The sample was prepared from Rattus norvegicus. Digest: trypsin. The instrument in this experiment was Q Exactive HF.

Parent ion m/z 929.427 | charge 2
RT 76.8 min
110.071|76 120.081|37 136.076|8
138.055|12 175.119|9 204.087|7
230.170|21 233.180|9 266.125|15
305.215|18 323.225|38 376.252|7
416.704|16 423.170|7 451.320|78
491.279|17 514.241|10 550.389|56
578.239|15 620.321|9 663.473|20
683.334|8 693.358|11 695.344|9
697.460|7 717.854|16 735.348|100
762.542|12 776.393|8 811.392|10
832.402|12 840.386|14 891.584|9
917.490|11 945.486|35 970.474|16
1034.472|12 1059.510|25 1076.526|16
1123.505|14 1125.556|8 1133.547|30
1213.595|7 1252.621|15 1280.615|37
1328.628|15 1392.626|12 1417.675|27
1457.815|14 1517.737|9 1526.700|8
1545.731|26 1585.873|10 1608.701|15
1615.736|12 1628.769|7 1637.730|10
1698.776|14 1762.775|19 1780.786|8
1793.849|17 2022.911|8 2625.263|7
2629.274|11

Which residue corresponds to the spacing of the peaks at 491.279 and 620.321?
The gap amounts to 129.042; the matching residue is glutamate (E) at residue mass 129.043.

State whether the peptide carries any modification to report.
Yes, it has a TMTpro tag on the N-terminus and oxidation on M12.

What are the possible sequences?
[TMTpro]-ADEDPIMGFHQM[Oxidation]F
Match confidence: firm, 99%
Alternative assignments: none in contention

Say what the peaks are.
H immonium = 110.07, F immonium = 120.08, cleaved tag = 305.22, b(1) = 376.25, y(3)-H2O = 423.17, b(2) = 491.28, y(4)-CH4SO = 514.24, y(4) = 578.24, b(3) = 620.32, int(PIMGFH) = 683.33, b(4) = 735.35, b(5) = 832.40, a(6) = 917.49, b(6) = 945.49, y(9)-CH4SO = 1059.51, b(7) = 1076.53, y(9) = 1123.51, b(8) = 1133.55, a(9) = 1252.62, b(9) = 1280.62, b(10) = 1417.68, a(11) = 1517.74, b(11) = 1545.73, b(12)-CH4SO = 1628.77

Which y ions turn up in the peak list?
y4 and y9.

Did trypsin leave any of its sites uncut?
Zero missed sites.

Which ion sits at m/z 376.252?
The ion b(1) accounts for m/z 376.252: the first residue (A), charge 1+.